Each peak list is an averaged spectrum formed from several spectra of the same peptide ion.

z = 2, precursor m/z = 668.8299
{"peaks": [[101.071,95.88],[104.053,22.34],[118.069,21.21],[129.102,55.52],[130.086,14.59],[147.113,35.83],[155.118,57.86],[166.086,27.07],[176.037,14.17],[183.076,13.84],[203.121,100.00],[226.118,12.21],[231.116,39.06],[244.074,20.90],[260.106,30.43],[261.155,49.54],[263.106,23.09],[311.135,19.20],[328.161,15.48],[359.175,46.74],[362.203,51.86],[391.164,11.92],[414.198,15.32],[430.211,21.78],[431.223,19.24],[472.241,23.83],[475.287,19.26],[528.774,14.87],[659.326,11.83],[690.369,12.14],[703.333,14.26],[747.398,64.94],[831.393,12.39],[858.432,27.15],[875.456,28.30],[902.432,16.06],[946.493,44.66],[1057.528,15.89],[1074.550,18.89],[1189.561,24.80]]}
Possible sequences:
- VM[+31.9898]QAQGSQLTNK (prob. 99%)
Monoisotopic mass: 1335.6453 Da; Source protein: Serine hydroxymethyltransferase (glyA, P0A825); Location: 43-54
Ion assignments: immonium Q (101.071); immonium M (104.053); y1-H2O+ (129.102); y1-NH3+ (130.086); y1+ (147.113); y2+ (261.155); b2+ (263.106); int QAQ (328.161); y3+ (362.203); b3+ (391.164); y4+ (475.287); y10-H2O++ (528.774); y7+ (747.398); y8-NH3+ (858.432); y8+ (875.456); y9+ (946.493); y10-NH3+ (1057.528); y10+ (1074.550)

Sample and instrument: Biological source: Escherichia coli. The data were collected using HCD fragmentation.